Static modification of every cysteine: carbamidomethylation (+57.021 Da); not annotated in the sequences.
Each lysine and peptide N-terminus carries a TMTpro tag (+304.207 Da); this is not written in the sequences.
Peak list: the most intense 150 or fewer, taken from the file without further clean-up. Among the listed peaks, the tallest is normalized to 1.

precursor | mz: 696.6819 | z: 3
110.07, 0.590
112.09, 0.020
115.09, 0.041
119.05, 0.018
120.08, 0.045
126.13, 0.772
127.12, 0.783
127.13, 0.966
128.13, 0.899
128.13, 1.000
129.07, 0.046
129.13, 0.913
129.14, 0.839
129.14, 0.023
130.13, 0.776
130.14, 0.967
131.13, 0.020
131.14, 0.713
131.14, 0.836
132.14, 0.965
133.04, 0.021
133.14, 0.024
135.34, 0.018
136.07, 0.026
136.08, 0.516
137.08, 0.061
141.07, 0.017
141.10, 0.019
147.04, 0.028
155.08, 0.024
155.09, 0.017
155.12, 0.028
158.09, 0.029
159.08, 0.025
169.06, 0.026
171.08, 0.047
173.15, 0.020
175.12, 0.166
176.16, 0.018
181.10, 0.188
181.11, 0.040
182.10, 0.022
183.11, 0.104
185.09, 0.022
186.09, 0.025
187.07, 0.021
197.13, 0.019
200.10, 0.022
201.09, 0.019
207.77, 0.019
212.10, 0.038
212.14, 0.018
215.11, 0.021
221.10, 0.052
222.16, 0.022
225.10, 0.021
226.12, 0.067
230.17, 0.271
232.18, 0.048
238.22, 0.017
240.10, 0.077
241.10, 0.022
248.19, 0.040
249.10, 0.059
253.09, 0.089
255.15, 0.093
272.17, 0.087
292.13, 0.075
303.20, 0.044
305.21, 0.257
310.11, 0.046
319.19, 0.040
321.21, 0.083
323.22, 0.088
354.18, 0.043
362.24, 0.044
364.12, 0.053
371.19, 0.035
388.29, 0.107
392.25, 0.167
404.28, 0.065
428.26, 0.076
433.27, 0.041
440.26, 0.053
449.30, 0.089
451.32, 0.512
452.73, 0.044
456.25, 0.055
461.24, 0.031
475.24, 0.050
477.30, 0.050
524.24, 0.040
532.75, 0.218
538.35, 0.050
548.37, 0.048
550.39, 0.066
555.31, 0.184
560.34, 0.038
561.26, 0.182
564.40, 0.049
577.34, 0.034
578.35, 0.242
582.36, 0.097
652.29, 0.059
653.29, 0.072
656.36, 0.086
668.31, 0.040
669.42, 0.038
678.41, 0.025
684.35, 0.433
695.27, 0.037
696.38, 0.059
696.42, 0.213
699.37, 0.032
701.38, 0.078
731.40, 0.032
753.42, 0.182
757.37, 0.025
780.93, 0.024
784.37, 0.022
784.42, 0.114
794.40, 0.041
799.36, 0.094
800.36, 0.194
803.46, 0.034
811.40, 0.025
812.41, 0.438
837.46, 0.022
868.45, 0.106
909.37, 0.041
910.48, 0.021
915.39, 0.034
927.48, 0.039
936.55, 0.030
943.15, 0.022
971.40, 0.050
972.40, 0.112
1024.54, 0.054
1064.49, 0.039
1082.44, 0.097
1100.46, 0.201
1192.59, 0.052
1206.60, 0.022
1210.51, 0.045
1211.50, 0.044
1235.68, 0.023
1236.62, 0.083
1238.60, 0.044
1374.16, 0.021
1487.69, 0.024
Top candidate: SYEQHN[+0.9840]GVDGNMK [99%]
Monoisotopic mass: 2087.0239 Da; Precursor error: -0.0 ppm; Bonds covered: 11 of 12; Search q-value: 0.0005; Protein match: Metastasis-associated protein MTA1 (Mta1, Q8K4B0); Species: Mus musculus
Ions assigned: 451.32 = y_1, 582.36 = y_2, 753.42 = y_4, 868.45 = y_5, 1024.54 = y_7, 392.25 = b_1, 555.31 = b_2, 684.35 = b_3, 812.41 = b_4, 475.24 = b_5^2, 1064.49 = b_6, 532.75 = b_6^2, 561.26 = b_7^2, 668.31 = b_9^2, 794.40 = b_4-H2O, 524.24 = b_6-NH3^2, 656.36 = a_3, 784.42 = a_4, 225.10 = int(HN[+0.9840]-CO), 253.09 = int(HN[+0.9840]), 310.11 = int(HN[+0.9840]G), 110.07 = imm. H, 136.08 = imm. Y, 305.21 = intact tag, 126.13 = reporter, 127.12 = reporter, 127.13 = reporter, 128.13 = reporter, 128.13 = reporter, 129.13 = reporter, 129.14 = reporter, 129.14 = reporter, 130.13 = reporter, 130.14 = reporter, 131.13 = reporter, 131.14 = reporter, 131.14 = reporter, 132.14 = reporter, 133.14 = reporter, 137.08 = imm. Y iso1

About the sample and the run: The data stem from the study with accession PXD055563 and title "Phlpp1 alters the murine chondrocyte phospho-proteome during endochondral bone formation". Organism of origin: Mus musculus. Protein digestion was performed with trypsin. Run on Orbitrap Fusion Lumos.